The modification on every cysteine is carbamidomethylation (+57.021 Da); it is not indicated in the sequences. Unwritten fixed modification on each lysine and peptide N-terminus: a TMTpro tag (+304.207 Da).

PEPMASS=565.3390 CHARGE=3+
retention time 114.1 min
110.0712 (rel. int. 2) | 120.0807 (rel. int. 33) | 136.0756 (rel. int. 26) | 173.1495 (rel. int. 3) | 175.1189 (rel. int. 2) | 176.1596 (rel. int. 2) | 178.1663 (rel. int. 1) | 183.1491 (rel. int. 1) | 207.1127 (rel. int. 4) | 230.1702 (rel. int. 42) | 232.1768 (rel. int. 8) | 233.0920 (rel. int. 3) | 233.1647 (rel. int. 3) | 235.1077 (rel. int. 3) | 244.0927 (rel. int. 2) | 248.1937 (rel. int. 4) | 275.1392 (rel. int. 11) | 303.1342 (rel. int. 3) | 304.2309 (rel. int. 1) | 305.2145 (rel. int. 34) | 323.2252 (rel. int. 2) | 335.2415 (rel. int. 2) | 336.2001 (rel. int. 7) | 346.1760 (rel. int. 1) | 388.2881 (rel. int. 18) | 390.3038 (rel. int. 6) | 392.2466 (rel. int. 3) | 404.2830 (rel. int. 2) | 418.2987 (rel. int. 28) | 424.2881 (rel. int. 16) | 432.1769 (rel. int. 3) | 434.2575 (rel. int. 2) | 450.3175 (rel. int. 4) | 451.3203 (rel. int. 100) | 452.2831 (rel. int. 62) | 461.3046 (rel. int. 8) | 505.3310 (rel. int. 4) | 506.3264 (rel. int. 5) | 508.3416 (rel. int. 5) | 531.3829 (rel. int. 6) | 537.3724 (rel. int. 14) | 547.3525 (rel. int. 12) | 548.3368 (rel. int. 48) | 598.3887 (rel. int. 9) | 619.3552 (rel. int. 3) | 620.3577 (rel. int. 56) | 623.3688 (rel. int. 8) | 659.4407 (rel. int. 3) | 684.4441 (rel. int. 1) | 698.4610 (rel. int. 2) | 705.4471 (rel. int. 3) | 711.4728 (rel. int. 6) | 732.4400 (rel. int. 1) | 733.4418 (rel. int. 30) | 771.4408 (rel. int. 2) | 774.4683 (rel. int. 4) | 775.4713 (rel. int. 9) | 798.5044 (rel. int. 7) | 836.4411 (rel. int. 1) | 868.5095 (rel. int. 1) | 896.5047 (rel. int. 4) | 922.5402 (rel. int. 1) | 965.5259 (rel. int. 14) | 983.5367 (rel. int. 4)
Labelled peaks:
m/z 451.3203: y(1) +K
m/z 711.4728: y(3) +FI
m/z 798.5044: y(4) +S
m/z 392.2466: b(1) +S
m/z 505.3310: b(2) +L
m/z 620.3577: b(3) +D
m/z 733.4418: b(4) +I
m/z 896.5047: b(5) +Y
m/z 983.5367: b(6) +S
m/z 965.5259: b(6)-H2O
m/z 705.4471: a(4)
m/z 868.5095: a(5)
m/z 120.0807: imm F
m/z 136.0756: imm Y
m/z 305.2145: whole tag
Suggested sequence: SLDIYSFIK
Estimated confidence: almost certain
Molecular formula: C68[13C]14H130N12[15N]4O21
Monoisotopic mass: 1692.9948 Da
Explained intensity: 45%
Cleavages seen: 7 of 8
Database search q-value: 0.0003
From protein: Translation initiation factor eIF2B subunit gamma (Eif2b3, B1AUN2)
Residues: 260-268
Species: Mus musculus

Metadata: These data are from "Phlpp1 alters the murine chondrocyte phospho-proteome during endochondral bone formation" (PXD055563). Species: Mus musculus. Experimental condition: material: chondrocytes; extract: total protein (unenriched); fraction: 06. Protein digestion was performed with trypsin. Mass spectrometer: Orbitrap Fusion Lumos.